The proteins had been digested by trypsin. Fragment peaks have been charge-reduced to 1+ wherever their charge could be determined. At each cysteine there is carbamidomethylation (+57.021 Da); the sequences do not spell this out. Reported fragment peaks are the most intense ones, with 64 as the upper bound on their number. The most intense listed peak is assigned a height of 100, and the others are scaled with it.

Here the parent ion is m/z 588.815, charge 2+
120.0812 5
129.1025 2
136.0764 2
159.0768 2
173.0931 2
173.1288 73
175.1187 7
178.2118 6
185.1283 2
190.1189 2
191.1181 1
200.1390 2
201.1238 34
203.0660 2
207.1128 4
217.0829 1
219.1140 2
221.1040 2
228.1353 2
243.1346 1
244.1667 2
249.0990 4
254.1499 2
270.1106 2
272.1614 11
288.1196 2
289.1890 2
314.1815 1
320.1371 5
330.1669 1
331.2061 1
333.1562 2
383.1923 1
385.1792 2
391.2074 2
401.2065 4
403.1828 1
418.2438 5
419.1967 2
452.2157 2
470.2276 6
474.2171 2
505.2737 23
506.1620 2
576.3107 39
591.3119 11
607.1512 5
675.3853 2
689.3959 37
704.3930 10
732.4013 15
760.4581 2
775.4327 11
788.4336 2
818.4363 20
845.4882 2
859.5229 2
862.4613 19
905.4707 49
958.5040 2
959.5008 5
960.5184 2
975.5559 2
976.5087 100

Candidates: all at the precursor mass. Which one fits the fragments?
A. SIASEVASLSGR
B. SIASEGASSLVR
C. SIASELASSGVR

Option C.

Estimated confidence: confident
Peak identities:
175.12 → y1 +R
331.21 → y3 +GV
418.24 → y4 +S
505.27 → y5 +S
576.31 → y6 +A
689.40 → y7 +L
818.44 → y8 +E
905.47 → y9 +S
976.51 → y10 +A
201.12 → b2 +SI
272.16 → b3 +A
314.18 → y3-17
958.50 → y10-18
254.15 → b3-18
470.23 → b5-18
173.13 → a2
244.17 → a3
159.08 → int(AS)
185.13 → int(IA)
217.08 → int(SE)
243.13 → int(EL)
270.11 → int(ASE-18)
288.12 → int(ASE)
330.17 → int(SEL)
401.21 → int(IASE)